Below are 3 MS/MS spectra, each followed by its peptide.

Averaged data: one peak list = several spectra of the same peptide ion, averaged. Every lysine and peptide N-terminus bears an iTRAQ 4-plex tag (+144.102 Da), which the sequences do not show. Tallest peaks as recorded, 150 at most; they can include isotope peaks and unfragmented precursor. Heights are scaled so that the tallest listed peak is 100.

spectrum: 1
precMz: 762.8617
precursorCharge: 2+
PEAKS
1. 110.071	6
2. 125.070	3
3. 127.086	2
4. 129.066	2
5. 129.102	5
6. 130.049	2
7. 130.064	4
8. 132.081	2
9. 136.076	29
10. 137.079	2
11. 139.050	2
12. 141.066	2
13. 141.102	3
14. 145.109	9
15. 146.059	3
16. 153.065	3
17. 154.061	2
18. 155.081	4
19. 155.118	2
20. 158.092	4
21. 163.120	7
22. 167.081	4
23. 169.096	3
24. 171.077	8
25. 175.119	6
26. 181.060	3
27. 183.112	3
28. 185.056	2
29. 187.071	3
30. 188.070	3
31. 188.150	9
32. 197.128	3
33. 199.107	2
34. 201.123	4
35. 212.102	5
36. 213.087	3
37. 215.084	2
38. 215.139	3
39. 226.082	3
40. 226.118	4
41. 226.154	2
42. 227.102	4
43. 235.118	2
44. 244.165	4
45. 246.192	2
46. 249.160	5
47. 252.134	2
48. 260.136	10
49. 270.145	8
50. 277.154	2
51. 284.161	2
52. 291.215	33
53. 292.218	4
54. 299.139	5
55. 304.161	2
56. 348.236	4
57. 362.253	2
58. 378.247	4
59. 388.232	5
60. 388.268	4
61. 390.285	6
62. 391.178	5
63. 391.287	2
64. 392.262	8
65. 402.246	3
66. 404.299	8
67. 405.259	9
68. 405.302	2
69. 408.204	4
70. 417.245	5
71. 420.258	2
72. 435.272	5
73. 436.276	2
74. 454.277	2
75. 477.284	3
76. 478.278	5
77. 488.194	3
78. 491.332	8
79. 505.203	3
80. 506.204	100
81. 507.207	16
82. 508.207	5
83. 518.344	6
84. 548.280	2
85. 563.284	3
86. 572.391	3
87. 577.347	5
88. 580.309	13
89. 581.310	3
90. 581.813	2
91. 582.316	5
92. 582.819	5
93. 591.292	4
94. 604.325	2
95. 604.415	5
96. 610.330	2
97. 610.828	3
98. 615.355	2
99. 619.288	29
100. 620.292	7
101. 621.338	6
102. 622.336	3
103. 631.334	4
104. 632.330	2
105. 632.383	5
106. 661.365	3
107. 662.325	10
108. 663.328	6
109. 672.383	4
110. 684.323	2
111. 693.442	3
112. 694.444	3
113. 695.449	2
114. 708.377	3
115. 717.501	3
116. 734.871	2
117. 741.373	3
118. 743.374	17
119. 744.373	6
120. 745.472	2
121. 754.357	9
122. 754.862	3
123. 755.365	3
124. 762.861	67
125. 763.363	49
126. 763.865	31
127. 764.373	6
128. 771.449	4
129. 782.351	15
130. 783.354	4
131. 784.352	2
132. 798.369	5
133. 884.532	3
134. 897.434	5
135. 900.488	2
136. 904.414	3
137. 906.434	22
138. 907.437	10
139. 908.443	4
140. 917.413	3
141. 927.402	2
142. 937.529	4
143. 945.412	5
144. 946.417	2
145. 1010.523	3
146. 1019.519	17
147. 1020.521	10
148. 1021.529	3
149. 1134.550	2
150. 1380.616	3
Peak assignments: 136.076 immonium Y, 137.079 immonium Y 13C, 145.109 cleaved tag, 158.092 y1-NH3+, 175.119 y1+, 249.160 int LY-CO, 260.136 b1+, 277.154 int LY, 304.161 y2+, 391.178 b2+, 417.245 y3+, 488.194 b3-H2O+, 506.204 b3+, 507.207 b3+ 13C, 508.207 b3+ 13C2, 563.284 y4-NH3+, 580.309 y4+, 581.310 y4+ 13C, 591.292 a4+, 619.288 b4+, 620.292 b4+ 13C, 743.374 y5+, 744.373 y5+ 13C, 754.357 parent-NH3++, 754.862 parent-NH3++ 13C, 755.365 parent-NH3++ 13C2, 762.861 parent++, 763.363 parent++ 13C, 763.865 parent++ 13C2, 764.373 parent++ 13C3, 782.351 b5+, 783.354 b5+ 13C, 784.352 b5+ 13C2, 906.434 y6+, 907.437 y6+ 13C, 908.443 y6+ 13C2, 917.413 a6+, 927.402 b6-H2O+, 945.412 b6+, 946.417 b6+ 13C, 1019.519 y7+, 1020.521 y7+ 13C, 1021.529 y7+ 13C2, 1134.550 y8+
Plausible peptides:
#1 DMDLYYYIER [almost certain]
Chemical formula: C67[13C]3H101N14[15N]O21S
Intensity explained: 57%
Order taken from the database: none

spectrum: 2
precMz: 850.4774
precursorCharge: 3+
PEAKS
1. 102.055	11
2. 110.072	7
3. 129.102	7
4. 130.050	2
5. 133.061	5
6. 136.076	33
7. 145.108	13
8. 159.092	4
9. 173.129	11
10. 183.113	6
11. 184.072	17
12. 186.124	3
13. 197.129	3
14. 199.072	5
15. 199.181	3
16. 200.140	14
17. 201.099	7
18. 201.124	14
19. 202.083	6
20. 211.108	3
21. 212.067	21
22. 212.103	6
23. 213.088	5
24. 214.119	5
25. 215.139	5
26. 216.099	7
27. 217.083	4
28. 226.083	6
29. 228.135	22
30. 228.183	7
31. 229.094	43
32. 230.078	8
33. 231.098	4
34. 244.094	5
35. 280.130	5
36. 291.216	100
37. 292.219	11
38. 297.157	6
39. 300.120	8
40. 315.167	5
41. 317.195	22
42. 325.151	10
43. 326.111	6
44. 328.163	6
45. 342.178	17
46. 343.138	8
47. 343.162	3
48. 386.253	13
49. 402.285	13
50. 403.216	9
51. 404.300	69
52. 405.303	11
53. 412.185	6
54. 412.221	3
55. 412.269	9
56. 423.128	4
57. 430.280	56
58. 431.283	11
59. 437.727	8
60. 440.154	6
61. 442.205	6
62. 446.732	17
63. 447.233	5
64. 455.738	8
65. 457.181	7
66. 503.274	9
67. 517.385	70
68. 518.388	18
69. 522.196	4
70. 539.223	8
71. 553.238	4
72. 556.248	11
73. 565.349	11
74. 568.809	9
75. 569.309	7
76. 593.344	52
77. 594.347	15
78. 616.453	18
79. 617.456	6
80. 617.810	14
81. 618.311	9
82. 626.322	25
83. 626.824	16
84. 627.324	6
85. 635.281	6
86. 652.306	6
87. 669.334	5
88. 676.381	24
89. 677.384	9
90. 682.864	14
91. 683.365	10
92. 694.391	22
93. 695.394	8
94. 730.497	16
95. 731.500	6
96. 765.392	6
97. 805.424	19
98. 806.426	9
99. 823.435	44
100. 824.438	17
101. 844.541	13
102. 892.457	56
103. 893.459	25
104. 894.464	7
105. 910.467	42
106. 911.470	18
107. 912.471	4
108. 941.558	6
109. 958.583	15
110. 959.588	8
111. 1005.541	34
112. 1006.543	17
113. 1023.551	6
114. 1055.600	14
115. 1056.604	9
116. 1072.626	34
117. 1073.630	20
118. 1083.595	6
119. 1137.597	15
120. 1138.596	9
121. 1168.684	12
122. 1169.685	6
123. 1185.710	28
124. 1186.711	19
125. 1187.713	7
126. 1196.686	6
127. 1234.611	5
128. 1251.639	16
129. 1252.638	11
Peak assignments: 102.055 immonium E, 136.076 immonium Y, 145.108 cleaved tag, 173.129 int SI-CO, 183.113 int SI-H2O, 186.124 int NV-CO, 197.129 int TI-H2O, 199.072 int ES-H2O, 200.140 int IN-CO, 201.099 int NN-CO, 201.124 int SI, 213.088 int TE-H2O, 214.119 int NV, 215.139 int TI, 217.083 int ES, 228.135 int IN, 229.094 int NN, 231.098 int TE, 291.216 y1+, 292.219 y1+ 13C, 297.157 int SIN-H2O, 315.167 int SIN, 317.195 b2+, 328.163 int NNV, 342.178 int INN, 343.138 int NNN, 402.285 a3+, 404.300 y2+, 405.303 y2+ 13C, 412.269 b3-H2O+, 430.280 b3+, 431.283 b3+ 13C, 442.205 int NNNV, 457.181 int NNNN, 517.385 y3+, 518.388 y3+ 13C, 565.349 a4+, 593.344 b4+, 594.347 b4+ 13C, 616.453 y4+, 617.456 y4+ 13C, 676.381 b5-H2O+, 677.384 b5-H2O+ 13C, 694.391 b5+, 695.394 b5+ 13C, 730.497 y5+, 731.500 y5+ 13C, 805.424 b6-H2O+, 806.426 b6-H2O+ 13C, 823.435 b6+, 824.438 b6+ 13C, 844.541 y6+, 892.457 b7-H2O+, 893.459 b7-H2O+ 13C, 894.464 b7-H2O+ 13C2, 910.467 b7+, 911.470 b7+ 13C, 912.471 b7+ 13C2, 941.558 y7-NH3+, 958.583 y7+, 959.588 y7+ 13C, 1005.541 b8-H2O+, 1006.543 b8-H2O+ 13C, 1023.551 b8+, 1055.600 y8-NH3+, 1056.604 y8-NH3+ 13C, 1072.626 y8+, 1073.630 y8+ 13C, 1137.597 b9+, 1138.596 b9+ 13C, 1168.684 y9-NH3+, 1169.685 y9-NH3+ 13C, 1185.710 y9+, 1186.711 y9+ 13C, 1187.713 y9+ 13C2, 1234.611 b10-NH3+, 1251.639 b10+, 1252.638 b10+ 13C
Plausible peptides:
#1 ATIYTESINNIINNNNVLLK [almost certain]
Chemical formula: C107[13C]6H189N29[15N]2O35
Intensity explained: 77%
Order taken from the database: A1-T2

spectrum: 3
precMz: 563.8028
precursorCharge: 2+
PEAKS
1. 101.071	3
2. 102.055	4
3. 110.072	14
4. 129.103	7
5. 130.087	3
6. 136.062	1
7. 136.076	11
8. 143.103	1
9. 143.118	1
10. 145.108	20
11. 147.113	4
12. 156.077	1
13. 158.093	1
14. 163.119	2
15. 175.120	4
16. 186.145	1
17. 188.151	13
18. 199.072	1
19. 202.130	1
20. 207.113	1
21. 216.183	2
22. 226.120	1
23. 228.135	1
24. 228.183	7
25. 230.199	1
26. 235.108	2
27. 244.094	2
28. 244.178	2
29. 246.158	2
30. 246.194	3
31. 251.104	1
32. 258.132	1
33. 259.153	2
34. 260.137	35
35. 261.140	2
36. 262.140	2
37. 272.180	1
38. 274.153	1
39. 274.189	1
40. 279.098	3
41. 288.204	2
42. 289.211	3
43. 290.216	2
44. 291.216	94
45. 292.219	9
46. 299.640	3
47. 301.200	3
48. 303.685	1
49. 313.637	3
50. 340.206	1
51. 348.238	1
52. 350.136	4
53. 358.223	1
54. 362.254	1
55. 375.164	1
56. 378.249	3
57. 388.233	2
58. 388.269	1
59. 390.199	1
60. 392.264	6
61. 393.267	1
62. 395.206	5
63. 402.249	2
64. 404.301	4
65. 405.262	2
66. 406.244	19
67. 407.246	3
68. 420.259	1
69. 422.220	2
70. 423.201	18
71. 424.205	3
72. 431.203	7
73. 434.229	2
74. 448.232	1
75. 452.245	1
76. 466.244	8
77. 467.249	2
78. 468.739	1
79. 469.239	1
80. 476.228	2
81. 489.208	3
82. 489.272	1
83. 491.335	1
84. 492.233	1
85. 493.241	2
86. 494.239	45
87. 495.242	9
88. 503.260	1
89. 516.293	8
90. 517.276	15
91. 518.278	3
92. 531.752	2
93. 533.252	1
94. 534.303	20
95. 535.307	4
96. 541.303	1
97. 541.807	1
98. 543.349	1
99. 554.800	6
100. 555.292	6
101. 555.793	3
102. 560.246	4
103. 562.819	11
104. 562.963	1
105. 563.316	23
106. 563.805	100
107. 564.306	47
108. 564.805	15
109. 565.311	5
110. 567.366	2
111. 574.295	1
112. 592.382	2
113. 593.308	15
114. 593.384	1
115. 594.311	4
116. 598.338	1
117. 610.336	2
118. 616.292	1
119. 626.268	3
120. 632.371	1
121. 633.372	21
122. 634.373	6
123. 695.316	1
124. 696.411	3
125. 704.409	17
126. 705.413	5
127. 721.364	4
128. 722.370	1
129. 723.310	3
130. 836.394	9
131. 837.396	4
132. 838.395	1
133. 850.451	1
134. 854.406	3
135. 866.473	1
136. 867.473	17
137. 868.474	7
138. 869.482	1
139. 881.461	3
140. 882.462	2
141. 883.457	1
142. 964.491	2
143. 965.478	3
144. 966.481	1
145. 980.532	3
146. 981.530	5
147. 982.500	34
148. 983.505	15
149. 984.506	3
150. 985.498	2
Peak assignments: 101.071 immonium Q, 136.076 immonium Y, 145.108 cleaved tag, 207.113 int YA-CO, 228.135 int VQ, 235.108 int YA, 244.094 int QD, 260.137 b1+, 261.140 b1+ 13C, 274.189 y1-NH3+, 291.216 y1+, 292.219 y1+ 13C, 388.233 y2-H2O+, 395.206 a2+, 406.244 y2+, 407.246 y2+ 13C, 423.201 b2+, 424.205 b2+ 13C, 466.244 a3+, 467.249 a3+ 13C, 476.228 b3-H2O+, 494.239 b3+, 495.242 b3+ 13C, 516.293 y3-H2O+, 517.276 y3-NH3+, 518.278 y3-NH3+ 13C, 534.303 y3+, 535.307 y3+ 13C, 554.800 parent-H2O++, 555.292 parent-NH3++, 555.793 parent-NH3++ 13C, 563.805 parent++, 564.306 parent++ 13C, 564.805 parent++ 13C2, 565.311 a4+, 593.308 b4+, 594.311 b4+ 13C, 633.372 y4+, 634.373 y4+ 13C, 704.409 y5+, 705.413 y5+ 13C, 721.364 b5+, 722.370 b5+ 13C, 836.394 b6+, 837.396 b6+ 13C, 838.395 b6+ 13C2, 850.451 y6-NH3+, 867.473 y6+, 868.474 y6+ 13C, 869.482 y6+ 13C2
Plausible peptides:
#1 DYAVQDK [almost certain]
Chemical formula: C44[13C]6H79N11[15N]2O16
Intensity explained: 67%
Order taken from the database: none

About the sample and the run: The sample material stems from Plasmodium falciparum. These are HCD spectra.